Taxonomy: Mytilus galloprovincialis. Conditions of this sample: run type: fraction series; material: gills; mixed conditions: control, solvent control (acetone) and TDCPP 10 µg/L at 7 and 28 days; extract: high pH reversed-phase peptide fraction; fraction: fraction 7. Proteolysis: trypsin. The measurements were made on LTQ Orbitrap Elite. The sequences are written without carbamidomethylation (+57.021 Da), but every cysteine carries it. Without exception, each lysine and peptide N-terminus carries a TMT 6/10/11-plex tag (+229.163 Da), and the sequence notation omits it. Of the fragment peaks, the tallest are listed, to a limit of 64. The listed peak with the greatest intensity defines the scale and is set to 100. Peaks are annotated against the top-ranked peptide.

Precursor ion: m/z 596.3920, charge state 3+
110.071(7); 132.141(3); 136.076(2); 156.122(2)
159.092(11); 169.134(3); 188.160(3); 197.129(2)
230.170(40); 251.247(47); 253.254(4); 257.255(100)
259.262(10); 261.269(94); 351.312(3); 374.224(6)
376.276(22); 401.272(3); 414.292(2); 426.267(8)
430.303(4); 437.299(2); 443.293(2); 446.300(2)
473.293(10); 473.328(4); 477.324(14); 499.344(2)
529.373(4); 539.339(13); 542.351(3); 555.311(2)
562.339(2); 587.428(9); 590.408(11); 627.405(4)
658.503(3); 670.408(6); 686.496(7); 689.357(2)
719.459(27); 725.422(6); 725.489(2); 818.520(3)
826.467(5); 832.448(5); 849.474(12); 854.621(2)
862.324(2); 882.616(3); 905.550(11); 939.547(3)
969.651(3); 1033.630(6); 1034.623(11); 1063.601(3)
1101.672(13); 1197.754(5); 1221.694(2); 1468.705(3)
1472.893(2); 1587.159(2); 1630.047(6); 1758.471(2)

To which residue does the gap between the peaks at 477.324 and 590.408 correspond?
Gap 113.084: leucine or isoleucine (L/I), residue mass 113.084.

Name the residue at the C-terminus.
K (lysine).

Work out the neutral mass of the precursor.
With 1.00728 as the proton mass, (m/z − 1.00728) × 3 = 1786.154 Da.

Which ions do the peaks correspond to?
y1 +K	376.276
y2 +T	477.324
y3 +I	590.408
y5 +VE	818.520
b1 +K	587.428
b5	969.651
b7 +VE	1197.754
intact tag	230.170

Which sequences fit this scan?
KITPAVEITK
Confidence in the match: firm
Other possibilities: none
Apparently also in the isolation window: GRPPPDITWYK [z=3] - b2 443.293, y2 539.339, y3 725.422, y4 826.467, b6 849.474, y5 939.547